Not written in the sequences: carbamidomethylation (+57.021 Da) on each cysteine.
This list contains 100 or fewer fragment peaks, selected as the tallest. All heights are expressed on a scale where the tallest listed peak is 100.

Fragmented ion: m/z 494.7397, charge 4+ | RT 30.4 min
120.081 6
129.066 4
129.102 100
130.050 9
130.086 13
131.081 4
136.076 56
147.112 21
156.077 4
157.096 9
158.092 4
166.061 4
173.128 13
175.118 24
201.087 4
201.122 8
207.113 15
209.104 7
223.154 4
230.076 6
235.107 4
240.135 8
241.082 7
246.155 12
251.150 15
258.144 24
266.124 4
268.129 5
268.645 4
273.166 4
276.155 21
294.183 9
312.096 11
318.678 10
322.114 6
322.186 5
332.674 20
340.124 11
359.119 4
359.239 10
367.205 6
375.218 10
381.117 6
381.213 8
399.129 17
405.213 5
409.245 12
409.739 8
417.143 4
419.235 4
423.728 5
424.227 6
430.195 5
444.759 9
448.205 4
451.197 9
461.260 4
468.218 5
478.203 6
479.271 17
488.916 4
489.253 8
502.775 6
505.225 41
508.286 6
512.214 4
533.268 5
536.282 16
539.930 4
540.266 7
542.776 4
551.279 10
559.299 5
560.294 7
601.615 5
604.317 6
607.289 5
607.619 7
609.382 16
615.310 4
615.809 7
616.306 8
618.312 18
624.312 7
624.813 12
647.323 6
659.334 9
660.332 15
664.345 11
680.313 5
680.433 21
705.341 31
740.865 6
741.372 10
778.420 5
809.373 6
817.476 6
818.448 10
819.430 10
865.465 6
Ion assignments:
  175.118 y1 +R
  246.155 y2 +A
  359.239 y3 +L
  609.382 y5 +LH
  817.476 y7 +HA
  409.245 y7++
  273.166 y7+++
  444.759 y8++ +A
  559.299 y10++ +ND
  659.334 y12++ +AE
  740.865 y13++ +Y
  539.930 y14+++ +H
  607.289 y16+++ +SD
  157.096 b2 +GV
  158.092 y1-NH3
  479.271 y4-NH3
  615.310 y11-NH3++
  478.203 b5-H2O
  129.102 a2
  322.114 SDH-H2O internal
  322.186 HAL internal
  340.124 SDH internal
  359.119 END internal
  136.076 immonium Y
  540.266 y14+++ M+1
  607.619 y16+++ M+1
  741.372 y13++ M+1
Possible sequences: {"GVSDHYAENDAHALHLAR": 0.99}
Modified residues: none | Intensity explained: 35% | Species: Legionella pneumophila | Precursor neutral mass: 1974.930 Da | Termini: one end was not made by the enzyme | Stretches of unproven order: G1-V2, S3-D4, A7-E8, N9-D10, H12-A13, L14-H15

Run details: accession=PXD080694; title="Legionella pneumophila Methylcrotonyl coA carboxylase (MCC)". The study covers Legionella pneumophila subsp. pneumophila and Legionella pneumophila subsp. pneumophila str. Philadelphia 1. Sample conditions: strain: Philadelphia 1 (ATCC 33152); extract: StrepXT affinity purification, SDS-PAGE gel band. Enzyme used for proteolysis: trypsin. Which instrument? Orbitrap Exploris 240.